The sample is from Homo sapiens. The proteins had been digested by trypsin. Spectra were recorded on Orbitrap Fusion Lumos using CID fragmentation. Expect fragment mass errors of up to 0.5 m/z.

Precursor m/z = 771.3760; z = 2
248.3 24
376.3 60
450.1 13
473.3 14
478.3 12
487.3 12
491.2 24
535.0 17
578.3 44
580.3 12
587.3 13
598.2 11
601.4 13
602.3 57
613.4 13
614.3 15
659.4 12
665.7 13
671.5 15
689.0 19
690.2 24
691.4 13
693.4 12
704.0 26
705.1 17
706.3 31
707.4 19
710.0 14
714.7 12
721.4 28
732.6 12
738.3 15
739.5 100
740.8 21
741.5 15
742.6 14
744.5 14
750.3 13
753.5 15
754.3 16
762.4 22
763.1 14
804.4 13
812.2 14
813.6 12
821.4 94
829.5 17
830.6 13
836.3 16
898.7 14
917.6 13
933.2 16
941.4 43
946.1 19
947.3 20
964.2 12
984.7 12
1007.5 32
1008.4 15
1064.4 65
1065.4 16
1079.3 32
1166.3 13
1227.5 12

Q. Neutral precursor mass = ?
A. 1540.737 Da, where the mass equals 2 times (m/z − 1.00728).

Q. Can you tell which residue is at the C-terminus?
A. Lysine, written K.

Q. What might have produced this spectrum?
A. ISNYGWDQSDK[TMT6plex] (confidence 0.99)

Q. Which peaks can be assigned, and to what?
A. 376.3 -> y1 +K[TMT6plex] | 491.2 -> y2 +D | 578.3 -> y3 +S | 706.3 -> y4 +Q | 821.4 -> y5 +D | 1007.5 -> y6 +W | 1064.4 -> y7 +G | 1227.5 -> y8 +Y | 614.3 -> y8^2+ | 671.5 -> y9^2+ +N | 478.3 -> b4 | 721.4 -> b6 +GW | 836.3 -> b7 +D | 964.2 -> b8 +Q | 1166.3 -> b10 +SD | 804.4 -> y5-17 | 947.3 -> b8-17 | 450.1 -> a4 | 762.4 -> precursor-18^2+ | 707.4 -> y4 isotope | 1008.4 -> y6 isotope | 1065.4 -> y7 isotope

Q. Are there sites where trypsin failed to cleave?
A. Missed cleavages: none.